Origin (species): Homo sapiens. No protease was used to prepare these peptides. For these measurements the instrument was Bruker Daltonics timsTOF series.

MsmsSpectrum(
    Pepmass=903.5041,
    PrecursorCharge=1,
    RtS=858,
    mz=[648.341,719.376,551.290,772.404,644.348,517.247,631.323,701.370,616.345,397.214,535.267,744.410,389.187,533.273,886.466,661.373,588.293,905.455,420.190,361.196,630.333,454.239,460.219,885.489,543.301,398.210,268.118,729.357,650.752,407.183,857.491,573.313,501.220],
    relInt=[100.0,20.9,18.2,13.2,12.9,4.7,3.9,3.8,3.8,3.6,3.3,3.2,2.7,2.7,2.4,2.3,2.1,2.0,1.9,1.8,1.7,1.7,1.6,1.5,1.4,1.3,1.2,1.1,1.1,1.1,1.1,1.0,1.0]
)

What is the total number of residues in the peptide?
9 amino acid residues.

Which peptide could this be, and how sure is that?
LAAPPGHQL, 99%

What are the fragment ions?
[(648.341, "y6"), (719.376, "y7"), (551.290, "y5"), (772.404, "b8"), (644.348, "b7"), (517.247, "internal-PPGHQ"), (631.323, "y6-17"), (616.345, "a7"), (397.214, "y3"), (744.410, "a8"), (389.187, "internal-PPGH"), (886.466, "parent-17"), (420.190, "internal-PGHQ"), (454.239, "y4"), (885.489, "parent-18"), (398.210, "y3 iso1")]

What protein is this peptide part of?
Alpha-2-HS-glycoprotein (AHSG, P02765), residues 301 to 309.

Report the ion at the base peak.
The ion at m/z 648.341 is y6, corresponding to the last 6 residues (PPGHQL), charge 1+.

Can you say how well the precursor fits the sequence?
The m/z calculates to 903.5047, so the error is -0.6 ppm.